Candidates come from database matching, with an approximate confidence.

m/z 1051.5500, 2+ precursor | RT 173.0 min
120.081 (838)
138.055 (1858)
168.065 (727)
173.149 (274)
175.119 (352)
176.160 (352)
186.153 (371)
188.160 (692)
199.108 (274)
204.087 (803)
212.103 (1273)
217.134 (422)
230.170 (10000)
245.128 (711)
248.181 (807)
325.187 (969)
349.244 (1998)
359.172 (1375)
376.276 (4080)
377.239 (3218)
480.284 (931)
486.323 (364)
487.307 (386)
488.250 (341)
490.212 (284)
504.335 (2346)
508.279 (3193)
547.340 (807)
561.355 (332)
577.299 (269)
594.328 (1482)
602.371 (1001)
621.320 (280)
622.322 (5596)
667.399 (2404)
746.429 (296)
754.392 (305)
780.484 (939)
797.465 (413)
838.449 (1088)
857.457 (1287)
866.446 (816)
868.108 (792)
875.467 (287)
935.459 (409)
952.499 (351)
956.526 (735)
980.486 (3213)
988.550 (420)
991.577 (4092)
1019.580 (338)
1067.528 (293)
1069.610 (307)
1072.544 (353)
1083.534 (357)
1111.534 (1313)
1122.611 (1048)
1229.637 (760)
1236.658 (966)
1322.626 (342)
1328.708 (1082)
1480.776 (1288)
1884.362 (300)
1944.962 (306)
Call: [TMT6plex]-FMNPFNMPNLYQK[TMT6plex] [very high, 99%]
PTMs: a TMT 6/10/11-plex tag on the N-terminus and a TMT 6/10/11-plex tag on K13
Share of listed intensity explained: 76%
Bond coverage: 10 of 12
Source protein: Stress-induced-phosphoprotein 1 (STIP1, P31948)
Taxon: Homo sapiens
Residues whose order the peaks leave open: P4-F5, P8-N9
Peak assignments:
230.17  cleaved tag
622.32  b3
991.58  y6
376.28  y1
377.24  b1
980.49  b6
508.28  b2
667.40  y3
504.34  y2
349.24  a1
594.33  a3
359.17  internal NPF
1111.53  b7
1480.78  y10
212.10  internal NP
838.45  a5
1122.61  y7
325.19  internal PNL
1236.66  y8
780.48  y4
480.28  a2
120.08  imm(F)
866.45  b5
245.13  internal PF
217.13  internal PF-CO
487.31  y2-NH3
486.32  y2-H2O
1083.53  a7
1322.63  b9
488.25  internal PNLY
490.21  internal MNPF

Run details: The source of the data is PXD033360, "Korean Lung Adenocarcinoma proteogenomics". The sample derives from Homo sapiens. The proteins had been digested by trypsin. The mass spectrometer used was Q Exactive, with HCD as the fragmentation method.